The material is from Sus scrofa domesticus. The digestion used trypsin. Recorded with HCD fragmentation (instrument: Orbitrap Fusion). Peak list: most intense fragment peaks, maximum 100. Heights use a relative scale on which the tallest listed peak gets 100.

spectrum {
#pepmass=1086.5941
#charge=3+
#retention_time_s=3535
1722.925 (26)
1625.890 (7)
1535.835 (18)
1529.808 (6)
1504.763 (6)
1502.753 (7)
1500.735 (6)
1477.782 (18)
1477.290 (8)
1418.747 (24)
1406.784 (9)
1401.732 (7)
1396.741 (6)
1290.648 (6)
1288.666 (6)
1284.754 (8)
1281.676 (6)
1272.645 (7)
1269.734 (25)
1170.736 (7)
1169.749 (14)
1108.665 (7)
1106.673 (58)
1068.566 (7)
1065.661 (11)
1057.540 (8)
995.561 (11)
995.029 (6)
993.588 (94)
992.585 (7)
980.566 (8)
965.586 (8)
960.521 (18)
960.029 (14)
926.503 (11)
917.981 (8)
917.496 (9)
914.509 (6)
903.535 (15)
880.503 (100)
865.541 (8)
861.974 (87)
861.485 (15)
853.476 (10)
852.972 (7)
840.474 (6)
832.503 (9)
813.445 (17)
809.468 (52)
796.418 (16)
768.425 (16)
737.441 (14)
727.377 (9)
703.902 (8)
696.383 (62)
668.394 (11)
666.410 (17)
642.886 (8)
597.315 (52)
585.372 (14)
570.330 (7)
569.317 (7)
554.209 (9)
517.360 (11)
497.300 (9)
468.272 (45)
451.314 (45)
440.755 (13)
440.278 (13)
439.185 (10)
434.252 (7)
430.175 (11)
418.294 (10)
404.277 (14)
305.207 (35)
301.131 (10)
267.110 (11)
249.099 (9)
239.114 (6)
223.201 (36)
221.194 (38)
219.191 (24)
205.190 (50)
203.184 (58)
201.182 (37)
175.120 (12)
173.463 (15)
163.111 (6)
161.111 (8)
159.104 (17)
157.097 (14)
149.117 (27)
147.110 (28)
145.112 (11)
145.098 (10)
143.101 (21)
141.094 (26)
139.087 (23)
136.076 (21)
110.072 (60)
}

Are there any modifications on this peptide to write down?
Yes, it bears an iTRAQ 8-plex tag on the N-terminus, an iTRAQ 8-plex tag on K16 and an iTRAQ 8-plex tag on K20.

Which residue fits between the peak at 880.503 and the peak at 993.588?
Gap of 113.085 observed, consistent with residue mass 113.084 for leucine or isoleucine (L/I).

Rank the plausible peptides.
[+304.2054]-YEVLALLYHEPPEDDK[+304.2054]ASQK[+304.2054]
P(correct): 99%

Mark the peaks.
110.072,immonium H
136.076,immonium Y
239.114,int HE-CO
249.099,int HE-H2O
267.110,int HE
301.131,int YH
440.278,a1
451.314,y1
468.272,b1
554.209,int PPEDD
569.317,a2
585.372,y5 2+
597.315,b2
642.886,y6 2+
666.410,y3
668.394,a3
696.383,b3
703.902,b9 2+
737.441,y4
768.425,b10 2+
809.468,b4
813.445,y9 2+
852.972,y10-H2O 2+
853.476,y10-NH3 2+
861.974,y10 2+
880.503,b5
917.496,y11-H2O 2+
917.981,y11-NH3 2+
926.503,y11 2+
993.588,b6
995.029,y12 2+
1106.673,b7
1169.749,y5
1269.734,b8
1284.754,y6
1406.784,b9
1535.835,b10
1625.890,y9
1722.925,y10

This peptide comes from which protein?
Calsequestrin (CASQ1, A0A8D0QQ55), residues 64 to 83.